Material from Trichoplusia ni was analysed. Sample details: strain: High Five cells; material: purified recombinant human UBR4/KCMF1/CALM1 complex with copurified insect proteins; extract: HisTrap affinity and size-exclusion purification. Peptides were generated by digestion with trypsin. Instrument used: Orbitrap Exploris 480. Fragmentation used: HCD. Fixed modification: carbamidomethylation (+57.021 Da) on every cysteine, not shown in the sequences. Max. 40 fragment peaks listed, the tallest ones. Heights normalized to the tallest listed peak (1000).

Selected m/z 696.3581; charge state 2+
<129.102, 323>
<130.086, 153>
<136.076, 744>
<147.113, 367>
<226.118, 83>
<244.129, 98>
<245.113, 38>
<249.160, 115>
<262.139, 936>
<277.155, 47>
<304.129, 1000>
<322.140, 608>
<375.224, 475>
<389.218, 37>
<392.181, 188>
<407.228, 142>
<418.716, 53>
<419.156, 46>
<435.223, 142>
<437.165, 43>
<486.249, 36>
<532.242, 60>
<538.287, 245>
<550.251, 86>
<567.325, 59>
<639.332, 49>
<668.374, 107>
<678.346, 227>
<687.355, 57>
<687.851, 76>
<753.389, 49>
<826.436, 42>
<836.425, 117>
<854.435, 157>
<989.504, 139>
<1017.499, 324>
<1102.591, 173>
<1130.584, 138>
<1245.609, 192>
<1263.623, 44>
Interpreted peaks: int. GTY-H2O at 304.129; y(2) at 262.139; immonium Y at 136.076; int. GTY at 322.140; y(3) at 375.224; y(1) at 147.113; b(9) at 1017.499; y(1)-H2O at 129.102; y(4) at 538.287; b(11) at 1245.609; int. YID at 392.181; a(10) at 1102.591; b(8) at 854.435; y(1)-NH3 at 130.086; int. GTYI at 435.223; a(9) at 989.504; b(10) at 1130.584; b(8)-H2O at 836.425; int. YI-CO at 249.160; y(2)-H2O at 244.129; parent-NH3++ at 687.851; b(5) at 567.325; parent-H2O++ at 687.355; b(8)-H2O++ at 418.716; b(7) at 753.389; y(5) at 639.332; int. YI at 277.155; a(8) at 826.436; y(2)-NH3 at 245.113
Best match: PREAIEGTYIDK
Est. probability: 0.90
Modifications: none
Monoisotopic mass: 1390.7092 Da
Mass error: -5.5 ppm
Explained intensity: 89%
Protein match: Small ribosomal subunit protein uS17 (LOC113499276, A0A7E5W4F0)
Position in protein: 45-56
Precursor neutral mass: 1390.702 Da
Termini: one end was not made by the enzyme
Stretches of unproven order: P1-I5, E6-G7